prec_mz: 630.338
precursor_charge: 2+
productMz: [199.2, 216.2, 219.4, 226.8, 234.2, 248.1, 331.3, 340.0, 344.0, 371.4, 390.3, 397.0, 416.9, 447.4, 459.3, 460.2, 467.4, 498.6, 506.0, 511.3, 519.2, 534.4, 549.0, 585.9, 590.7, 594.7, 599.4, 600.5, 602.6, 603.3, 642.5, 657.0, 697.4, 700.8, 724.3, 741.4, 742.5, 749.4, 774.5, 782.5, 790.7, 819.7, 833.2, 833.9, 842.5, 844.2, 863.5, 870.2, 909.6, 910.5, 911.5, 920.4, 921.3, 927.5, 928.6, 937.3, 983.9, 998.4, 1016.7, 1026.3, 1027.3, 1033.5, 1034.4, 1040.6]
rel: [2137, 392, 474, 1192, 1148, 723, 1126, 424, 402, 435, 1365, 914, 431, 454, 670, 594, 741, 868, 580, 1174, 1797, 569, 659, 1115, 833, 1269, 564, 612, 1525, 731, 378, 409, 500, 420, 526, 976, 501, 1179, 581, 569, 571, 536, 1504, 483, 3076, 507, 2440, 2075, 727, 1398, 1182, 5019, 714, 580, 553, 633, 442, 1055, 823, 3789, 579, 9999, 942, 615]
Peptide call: (+26.02)-SLLGNMVEGVSK
Posterior probability: 85%
Mods: an acetaldehyde adduct on the N-terminus; Matched intensity: 56%; Bonds covered: 9 of 11; From protein: Large ribosomal subunit protein uL6 (rplF, P46898); Protein positions: 71-82; Taxon: Bacillus subtilis; Precursor neutral mass: 1258.661 Da; Order not shown by the fragments: S1-L2, S11-K12
Matched peaks: 234.2: y2, 390.3: y4, 519.2: y5, 749.4: y7, 863.5: y8, 920.4: y9, 1033.5: y10, 397.0: b4, 511.3: b5, 642.5: b6, 741.4: b7, 870.2: b8, 927.5: b9, 1026.3: b10, 216.2: y2-H2O, 724.3: b7-NH3, 909.6: b9-H2O, 910.5: b9-NH3, 199.2: a2, 742.5: b7 iso1, 921.3: y9 iso1, 1027.3: b10 iso1, 1034.4: y10 iso1

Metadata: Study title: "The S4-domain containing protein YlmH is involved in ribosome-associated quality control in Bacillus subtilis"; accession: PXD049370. Sample: Bacillus subtilis subsp. subtilis str. 168. Digestion was done with trypsin. Instrument | Q Exactive Plus. Fragment masses are of low resolution, good to about 0.5 m/z.